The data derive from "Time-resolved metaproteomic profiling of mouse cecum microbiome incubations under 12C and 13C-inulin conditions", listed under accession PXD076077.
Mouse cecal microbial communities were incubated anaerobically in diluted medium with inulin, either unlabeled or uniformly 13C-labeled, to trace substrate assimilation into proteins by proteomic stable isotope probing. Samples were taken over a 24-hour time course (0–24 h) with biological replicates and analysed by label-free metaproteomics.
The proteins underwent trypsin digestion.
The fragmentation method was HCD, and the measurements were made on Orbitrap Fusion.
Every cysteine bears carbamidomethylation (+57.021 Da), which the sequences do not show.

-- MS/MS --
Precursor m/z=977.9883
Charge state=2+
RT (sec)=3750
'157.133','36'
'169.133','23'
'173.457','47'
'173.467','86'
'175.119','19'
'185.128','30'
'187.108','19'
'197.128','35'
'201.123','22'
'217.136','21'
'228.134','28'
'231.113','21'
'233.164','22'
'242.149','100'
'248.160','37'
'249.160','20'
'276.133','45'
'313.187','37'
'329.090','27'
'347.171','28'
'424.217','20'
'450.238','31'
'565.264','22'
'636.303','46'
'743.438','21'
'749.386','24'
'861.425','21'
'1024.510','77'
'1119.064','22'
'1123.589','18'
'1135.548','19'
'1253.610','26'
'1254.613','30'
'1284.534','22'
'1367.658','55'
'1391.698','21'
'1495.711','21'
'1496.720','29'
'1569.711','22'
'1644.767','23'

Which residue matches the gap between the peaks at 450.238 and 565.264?
Taking the difference yields 115.026, in agreement with aspartate (D), residue mass 115.027.

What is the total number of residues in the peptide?
Peptide length = 18 residues.

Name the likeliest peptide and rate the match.
AIGAFQNTQFQLADMATK
Conf.: 99%

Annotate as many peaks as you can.
248.160 y2, 450.238 y4, 565.264 y5, 636.303 y6, 749.386 y7, 1024.510 y9, 1253.610 y11, 1367.658 y12, 1495.711 y13, 185.128 b2, 242.149 b3, 313.187 b4, 1135.548 y10-NH3, 157.133 a2, 276.133 int FQ, 347.171 int AFQ, 1254.613 y11+i, 1496.720 y13+i